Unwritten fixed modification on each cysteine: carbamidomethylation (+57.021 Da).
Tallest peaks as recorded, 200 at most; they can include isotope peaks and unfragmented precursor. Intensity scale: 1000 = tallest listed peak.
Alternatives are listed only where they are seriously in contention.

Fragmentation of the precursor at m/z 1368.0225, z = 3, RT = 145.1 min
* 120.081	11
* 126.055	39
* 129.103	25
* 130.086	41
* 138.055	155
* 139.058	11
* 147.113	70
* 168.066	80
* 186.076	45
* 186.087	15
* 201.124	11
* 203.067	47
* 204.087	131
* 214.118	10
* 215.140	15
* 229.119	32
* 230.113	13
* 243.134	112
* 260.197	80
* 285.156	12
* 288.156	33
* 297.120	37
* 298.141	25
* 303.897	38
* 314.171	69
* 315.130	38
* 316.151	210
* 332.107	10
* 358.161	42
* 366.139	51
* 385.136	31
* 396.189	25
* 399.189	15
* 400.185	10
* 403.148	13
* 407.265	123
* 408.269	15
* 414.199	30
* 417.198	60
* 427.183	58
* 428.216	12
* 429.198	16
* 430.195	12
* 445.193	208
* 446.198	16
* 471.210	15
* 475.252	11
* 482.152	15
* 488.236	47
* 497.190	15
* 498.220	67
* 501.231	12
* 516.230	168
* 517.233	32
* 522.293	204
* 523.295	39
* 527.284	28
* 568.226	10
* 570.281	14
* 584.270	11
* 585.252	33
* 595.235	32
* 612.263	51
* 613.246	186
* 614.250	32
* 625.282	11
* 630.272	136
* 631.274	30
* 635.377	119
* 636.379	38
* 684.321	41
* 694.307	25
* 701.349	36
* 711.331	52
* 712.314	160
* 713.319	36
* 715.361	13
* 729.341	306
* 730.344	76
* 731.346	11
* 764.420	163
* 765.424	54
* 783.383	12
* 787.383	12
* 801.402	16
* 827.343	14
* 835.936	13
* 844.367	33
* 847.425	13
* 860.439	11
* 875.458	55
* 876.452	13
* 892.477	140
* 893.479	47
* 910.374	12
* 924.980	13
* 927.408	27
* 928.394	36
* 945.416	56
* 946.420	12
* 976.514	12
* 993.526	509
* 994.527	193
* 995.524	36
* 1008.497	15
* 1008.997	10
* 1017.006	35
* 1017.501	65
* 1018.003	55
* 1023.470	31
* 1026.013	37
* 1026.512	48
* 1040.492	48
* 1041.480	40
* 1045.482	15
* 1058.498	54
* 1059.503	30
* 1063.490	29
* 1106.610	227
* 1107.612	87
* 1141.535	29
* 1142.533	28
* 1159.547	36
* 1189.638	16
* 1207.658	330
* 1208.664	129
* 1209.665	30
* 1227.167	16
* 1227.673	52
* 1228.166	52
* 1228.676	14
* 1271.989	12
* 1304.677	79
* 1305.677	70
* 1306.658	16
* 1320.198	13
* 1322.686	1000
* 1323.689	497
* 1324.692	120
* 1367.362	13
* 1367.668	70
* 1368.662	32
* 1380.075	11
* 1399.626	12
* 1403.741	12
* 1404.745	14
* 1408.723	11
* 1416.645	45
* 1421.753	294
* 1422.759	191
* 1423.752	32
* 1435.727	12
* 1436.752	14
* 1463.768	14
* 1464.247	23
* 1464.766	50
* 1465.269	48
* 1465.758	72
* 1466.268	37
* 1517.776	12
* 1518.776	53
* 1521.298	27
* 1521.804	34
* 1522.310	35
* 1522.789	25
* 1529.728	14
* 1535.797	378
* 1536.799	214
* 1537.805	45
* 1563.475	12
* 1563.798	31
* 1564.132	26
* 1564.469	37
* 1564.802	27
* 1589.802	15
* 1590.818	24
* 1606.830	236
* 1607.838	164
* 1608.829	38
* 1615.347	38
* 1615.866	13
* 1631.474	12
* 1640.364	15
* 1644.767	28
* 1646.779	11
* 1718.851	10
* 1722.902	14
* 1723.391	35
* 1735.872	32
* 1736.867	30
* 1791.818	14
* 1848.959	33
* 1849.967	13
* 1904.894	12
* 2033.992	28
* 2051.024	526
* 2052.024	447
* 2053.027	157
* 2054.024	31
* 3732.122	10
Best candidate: ENEFVALKKDVDAAFMNKSDLEANVDTLTQEIDFLK via the M+1 peak, probability 0.85
Calculated mass: 4100.0300 Da
Intensity explained: 67%
Backbone bonds with an ion: 17 of 35
Protein match: Keratin, type II cuticular Hb4 (KRT84, Q9NSB2)
Precursor neutral mass: 4101.046 Da (M+1 peak)
Residues whose order the peaks leave open: E1-K18, S19-D20
Identified fragments: 120.08 imm. F, 129.10 y(1)-H2O, 130.09 y(1)-NH3, 147.11 y(1), 186.09 internal AN, 201.12 internal DL-CO, 203.07 internal SD, 214.12 internal NV, 215.14 internal TL, 229.12 internal DL, 230.11 internal TQ, 243.13 internal LE, 260.20 y(2), 285.16 internal ANV, 297.12 internal EAN-H2O, 298.14 internal SDL-H2O, 314.17 internal LEA, 315.13 internal EAN, 316.15 internal SDL, 358.16 internal DLE, 400.19 internal ANVD, 407.27 y(3), 408.27 y(3) iso1, 414.20 internal EANV, 428.22 internal LEAN, 429.20 internal DLEA, 430.20 internal NVDT, 445.19 internal SDLE, 446.20 internal SDLE iso1, 522.29 y(4), 523.30 y(4) iso1, 635.38 y(5), 636.38 y(5) iso1, 764.42 y(6), 765.42 y(6) iso1, 875.46 y(7)-NH3, 892.48 y(7), 893.48 y(7) iso1, 924.98 y(16)^2, 993.53 y(8), 994.53 y(8) iso1, 995.52 y(8) iso2, 1017.01 b(18)-H2O^2, 1017.50 b(18)-NH3^2, 1018.00 b(18)-NH3^2 iso1, 1026.01 b(18)^2, 1026.51 b(18)^2 iso1, 1106.61 y(9), 1107.61 y(9) iso1, 1189.64 y(10)-H2O, 1207.66 y(10), 1208.66 y(10) iso1, 1209.67 y(10) iso2, 1304.68 y(11)-H2O, 1305.68 y(11)-H2O iso1, 1322.69 y(11), 1323.69 y(11) iso1, 1324.69 y(11) iso2, 1403.74 y(12)-H2O, 1404.75 y(12)-H2O iso1, 1421.75 y(12), 1422.76 y(12) iso1, 1423.75 y(12) iso2, 1517.78 y(13)-H2O, 1518.78 y(13)-NH3, 1535.80 y(13), 1536.80 y(13) iso1, 1537.81 y(13) iso2, 1589.80 y(14)-NH3, 1590.82 y(14)-NH3 iso1, 1606.83 y(14), 1607.84 y(14) iso1, 1608.83 y(14) iso2, 1718.85 y(15)-NH3, 1735.87 y(15), 1736.87 y(15) iso1, 1848.96 y(16), 1849.97 y(16) iso1, 2033.99 b(18)-NH3, 2051.02 b(18), 2052.02 b(18) iso1, 2053.03 b(18) iso2, 2054.02 b(18) iso3

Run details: Sample source (organism): Homo sapiens. The method of fragmentation was HCD.